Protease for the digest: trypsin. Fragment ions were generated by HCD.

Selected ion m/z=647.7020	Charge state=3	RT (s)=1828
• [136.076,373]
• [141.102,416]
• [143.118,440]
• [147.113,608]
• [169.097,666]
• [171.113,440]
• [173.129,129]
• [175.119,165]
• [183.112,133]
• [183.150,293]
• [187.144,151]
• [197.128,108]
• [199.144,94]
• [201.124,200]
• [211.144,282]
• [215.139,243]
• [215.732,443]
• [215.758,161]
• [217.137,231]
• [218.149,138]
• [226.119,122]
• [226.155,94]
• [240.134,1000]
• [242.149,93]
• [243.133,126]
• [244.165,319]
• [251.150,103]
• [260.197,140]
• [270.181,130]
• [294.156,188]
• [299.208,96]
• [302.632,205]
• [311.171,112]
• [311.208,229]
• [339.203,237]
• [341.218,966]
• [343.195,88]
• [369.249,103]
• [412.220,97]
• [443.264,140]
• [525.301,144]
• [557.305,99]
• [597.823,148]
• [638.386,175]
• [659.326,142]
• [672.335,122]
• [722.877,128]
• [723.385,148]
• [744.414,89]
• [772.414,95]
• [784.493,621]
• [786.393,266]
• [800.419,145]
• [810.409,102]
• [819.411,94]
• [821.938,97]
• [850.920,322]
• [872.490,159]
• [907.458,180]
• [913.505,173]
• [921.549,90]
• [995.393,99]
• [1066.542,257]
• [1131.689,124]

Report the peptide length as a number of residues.
Length: 18 residues.

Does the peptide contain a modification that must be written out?
Negative.

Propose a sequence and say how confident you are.
KAVVVAMESIIKDNPQAK [0.98]

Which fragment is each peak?
| m/z | ion |
|---|---|
| 141.10 | b3-H2O++ |
| 147.11 | y1 |
| 183.11 | b2-NH3 |
| 201.12 | y2-NH3 |
| 218.15 | y2 |
| 299.21 | b3 |
| 443.26 | y4 |
| 557.31 | y5 |
| 672.34 | y6 |
| 722.88 | y13++ |
| 723.39 | y13++ isotope |
| 772.41 | y14++ |
| 800.42 | y7 |
| 821.94 | y15++ |
| 913.51 | y8 |
Looks chimeric with: PAAVAATGGNPLHPATAALLK, charge 3, m/z 647.70; its peaks: b2 169.10, b3 240.13, y2 260.20, b4 339.20, y8 784.49, b10 810.41, b11 907.46, y9 921.55, y11 1131.69